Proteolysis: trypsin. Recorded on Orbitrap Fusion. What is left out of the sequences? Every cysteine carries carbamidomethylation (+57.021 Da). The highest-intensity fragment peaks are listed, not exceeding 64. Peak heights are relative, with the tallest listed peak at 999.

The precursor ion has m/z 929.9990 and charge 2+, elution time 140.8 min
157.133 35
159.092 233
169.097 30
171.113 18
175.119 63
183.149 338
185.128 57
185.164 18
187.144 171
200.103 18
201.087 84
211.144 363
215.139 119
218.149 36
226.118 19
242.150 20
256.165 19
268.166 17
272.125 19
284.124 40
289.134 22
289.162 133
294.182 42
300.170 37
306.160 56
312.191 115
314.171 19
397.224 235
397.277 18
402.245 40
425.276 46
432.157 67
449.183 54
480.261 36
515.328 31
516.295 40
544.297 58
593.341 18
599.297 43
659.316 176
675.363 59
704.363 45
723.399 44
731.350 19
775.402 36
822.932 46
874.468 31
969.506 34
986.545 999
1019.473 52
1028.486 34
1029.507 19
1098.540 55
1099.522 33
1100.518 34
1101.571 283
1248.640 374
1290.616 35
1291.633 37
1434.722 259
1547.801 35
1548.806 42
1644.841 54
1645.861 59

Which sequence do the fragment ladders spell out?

A neutral mass of 1857.983 Da follows from the precursor at m/z 929.9990 with charge 2+.

y series from the C-terminal end, starting value H2O + H+ (19.018):
y1 175.119: +156.101 = R
y? 289.162: +114.043 = tentatively N, or G + G
y? 402.245: +113.083 = L/I
y? 515.328: +113.083 = L/I
y? 675.363: +160.035 = C(+57.02)
y? 986.545: +311.182 = unidentified residues
y? 1101.571: +115.026 = D
y? 1248.640: +147.069 = F
y? 1434.722: +186.082 = W
y? 1547.801: +113.079 = L/I
y? 1644.841: +97.040 = P
Mass difference, last y ion to MH+: 214.15 = tentatively L/I + T, order unknown

With a proton (1.007) as the starting point, the b ladder from the N-terminus reads:
b2 215.139: +214.132 = tentatively L/I + T, order unknown
b3 312.191: +97.052 = P
b4 425.276: +113.085 = L/I

So far the sequence reads (214.132 Da)PLWFD(311.182 Da)CLL(114.043 Da)R, with masses in place of the unread parts. Mass does not tell L from I, so L stands for either.

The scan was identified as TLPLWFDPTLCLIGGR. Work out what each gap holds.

The gap of 214.132 is TL, calculated 214.132.
The gap of 311.182 is PTL, calculated 311.185.
The gap of 114.043 is GG, calculated 114.043.
Total: 1857.981 Da calculated, 1857.983 Da from the precursor.

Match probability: 0.99
Identified fragments:
| m/z | ion |
|---|---|
| 159.092 | imm. W |
| 171.113 | int. IG |
| 175.119 | y1 |
| 183.149 | int. LP-CO |
| 187.144 | a2 |
| 211.144 | int. LP |
| 215.139 | b2 |
| 289.162 | y3 |
| 294.182 | b3-H2O |
| 300.170 | int. LW |
| 312.191 | b3 |
| 397.224 | int. PLW |
| 402.245 | y4 |
| 425.276 | b4 |
| 449.183 | int. WFD |
| 515.328 | y5 |
| 593.341 | b5-H2O |
| 659.316 | int. PLWFD |
| 675.363 | y6 |
| 822.932 | y14^2 |
| 986.545 | y9 |
| 1101.571 | y10 |
| 1248.640 | y11 |
| 1434.722 | y12 |
| 1547.801 | y13 |
| 1548.806 | y13 iso1 |
| 1644.841 | y14 |